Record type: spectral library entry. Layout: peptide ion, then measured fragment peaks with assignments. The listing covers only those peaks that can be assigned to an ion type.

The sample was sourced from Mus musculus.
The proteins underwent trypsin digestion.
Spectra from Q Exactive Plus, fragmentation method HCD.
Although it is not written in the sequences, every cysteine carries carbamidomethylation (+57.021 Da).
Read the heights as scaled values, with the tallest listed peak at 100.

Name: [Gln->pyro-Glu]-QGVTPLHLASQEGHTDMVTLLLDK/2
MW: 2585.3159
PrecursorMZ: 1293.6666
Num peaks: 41
251.1489 8 internal-LH
262.1404 22 y2
328.2231 7 internal-TLL
348.2014 8 internal-PLH
369.1796 9 b4
375.2243 33 y3
466.2280 12 b5
488.3063 56 y4
551.3203 6 a6
579.3145 9 b6
601.3900 27 y5
688.3800 30 a7
702.4372 58 y6
716.3730 100 b7
829.4601 64 b8
893.4072 10 b17(2+)
900.4965 50 b9
932.5491 28 y8
942.9500 12 b18(2+)
969.5261 7 b10-H2O
984.4635 13 b19-H2O(2+)
984.9662 29 b19-NH3(2+)
993.4714 7 b19(2+)
1041.0094 9 b20-H2O(2+)
1097.5627 10 b11-H2O
1115.5988 7 b11
1148.6155 11 y10
1244.6324 13 b12
1285.1676 8 prec-NH3(2+)
1301.6559 7 b13
1342.7037 12 y12
1343.7073 12 y12 M+1
1471.7408 14 y13
1654.7758 29 b16
1686.8435 41 y15
1757.8669 48 y16
1785.8541 11 b17
1870.9578 35 y17
1884.8965 14 b18
1885.9158 26 b18 M+1
2008.0421 9 y18
Probability correct: 99%

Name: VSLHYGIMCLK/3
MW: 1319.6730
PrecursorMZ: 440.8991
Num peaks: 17
104.0535 10 immonium M
110.0715 100 immonium H
129.1022 98 y1-H2O
130.0862 33 y1-NH3
133.0429 10 immonium C(cam)
136.0756 35 immonium Y
147.1125 54 y1
159.1124 12 a2
260.1968 13 y2
320.1710 22 internal-SLH-H2O
338.1816 42 internal-SLH
420.2269 19 y3
511.2509 26 y8(2+)
551.2662 21 y4
721.3718 46 y6
884.4332 50 y7
1021.4904 9 y8
Probability correct: 99%

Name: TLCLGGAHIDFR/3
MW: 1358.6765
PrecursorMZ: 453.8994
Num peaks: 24
110.0715 34 immonium H
120.0809 22 immonium F
133.0431 18 immonium C(cam)
158.0924 4 y1-NH3
175.1188 16 y1
187.1440 100 a2
197.1283 4 b2-H2O
215.1387 11 b2
246.1268 44 internal-LC-CO
274.1223 7 internal-LC
322.1870 70 y2
323.1447 4 internal-GGAH
331.1431 4 internal-CLG
344.1826 6 y5(2+)
366.1759 4 internal-HID
436.7211 7 y8(2+)
437.2181 12 y3
493.2629 4 y9(2+)
550.2981 10 y4
687.3610 9 y5
758.3910 4 y6
815.4128 5 y7
872.4349 38 y8
985.5181 4 y9
Probability correct: 99%